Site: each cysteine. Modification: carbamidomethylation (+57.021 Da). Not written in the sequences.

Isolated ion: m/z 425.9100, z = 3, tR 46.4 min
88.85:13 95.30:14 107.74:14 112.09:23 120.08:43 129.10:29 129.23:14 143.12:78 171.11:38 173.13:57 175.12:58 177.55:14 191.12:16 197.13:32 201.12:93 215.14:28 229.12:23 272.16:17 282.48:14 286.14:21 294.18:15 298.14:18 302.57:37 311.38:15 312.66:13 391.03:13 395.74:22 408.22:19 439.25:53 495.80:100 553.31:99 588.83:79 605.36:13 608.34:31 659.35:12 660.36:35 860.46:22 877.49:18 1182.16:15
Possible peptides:
1. VADISLAAFGRR - 99%
Mods: none
Precursor mass error: -1.1 ppm
Share of listed intensity explained: 69%
Bonds covered: 6 of 11
Neutral mass: 1274.708 Da
Stretches of unproven order: L6-R11
Peak identities:
112.09 imm R-NH3
120.08 imm F
143.12 a2
171.11 b2
173.13 internal IS-CO
175.12 y1
201.12 internal IS
229.12 internal DI
272.16 internal SLA
286.14 b3
395.74 y7++
439.25 y8++
495.80 y9++
553.31 y10++
588.83 y11++
660.36 y6-NH3
860.46 y8-NH3
877.49 y8

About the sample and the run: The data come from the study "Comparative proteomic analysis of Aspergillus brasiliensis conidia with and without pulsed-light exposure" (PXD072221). The sample was taken from Aspergillus brasiliensis CBS 101740. Conditions of this sample: strain: CBS 101740; material: conidia; treatment: untreated control; dose: 0 J/cm2. The proteins underwent trypsin digestion. Instrument of acquisition: Q Exactive HF.